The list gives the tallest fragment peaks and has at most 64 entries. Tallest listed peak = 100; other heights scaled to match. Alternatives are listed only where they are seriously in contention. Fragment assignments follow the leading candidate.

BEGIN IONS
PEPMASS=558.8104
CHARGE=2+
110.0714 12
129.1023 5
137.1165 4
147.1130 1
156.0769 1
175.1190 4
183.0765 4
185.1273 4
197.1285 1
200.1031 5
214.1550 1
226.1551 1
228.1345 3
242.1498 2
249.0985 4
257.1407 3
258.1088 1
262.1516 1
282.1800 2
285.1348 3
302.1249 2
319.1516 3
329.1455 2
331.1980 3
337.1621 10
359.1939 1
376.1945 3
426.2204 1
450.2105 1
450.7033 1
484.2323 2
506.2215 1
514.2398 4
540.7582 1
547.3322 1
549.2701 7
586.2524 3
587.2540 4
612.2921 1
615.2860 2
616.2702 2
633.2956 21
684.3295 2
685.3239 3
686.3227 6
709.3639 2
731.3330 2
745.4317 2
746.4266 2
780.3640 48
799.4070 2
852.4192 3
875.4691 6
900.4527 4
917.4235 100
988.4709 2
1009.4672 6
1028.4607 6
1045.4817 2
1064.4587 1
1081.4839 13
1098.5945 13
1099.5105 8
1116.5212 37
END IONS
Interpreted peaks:
185.1273  y1+
214.1550  a2+
242.1498  b2+
282.1800  y2+
547.3322  y4+
746.4266  y6+
875.4691  y7+
Interpretation: QIEAQEK[Label:13C(6)15N(2)]PR[Label:13C(6)15N(4)]
Estimated confidence: very low
Competing matches: n/a
Neutral mass: 1115.606 Da

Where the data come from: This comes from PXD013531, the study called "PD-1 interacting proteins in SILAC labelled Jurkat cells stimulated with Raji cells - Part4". In terms of species, the sample is from Homo sapiens. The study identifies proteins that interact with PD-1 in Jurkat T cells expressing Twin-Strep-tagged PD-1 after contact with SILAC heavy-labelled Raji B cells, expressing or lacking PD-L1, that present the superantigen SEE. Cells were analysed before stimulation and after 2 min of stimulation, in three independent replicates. Jurkat-PD-1-OST cells mixed with SILAC heavy (Lys8/Arg10) Raji cells plus SEE, lysed in n-dodecyl-β-maltoside, Strep-Tactin affinity purification, trypsin digestion; Orbitrap Fusion Lumos HCD data-dependent acquisition. The sample: strain: Jurkat T cells with heavy-labelled Raji B cells; material: PD-1-OST affinity-purified complexes from cell lysate; extract: Strep-Tactin affinity purification. Proteins were digested with trypsin. Acquisition was done on Orbitrap Fusion Lumos. Charge deconvolution was applied to those fragments whose charge was readable.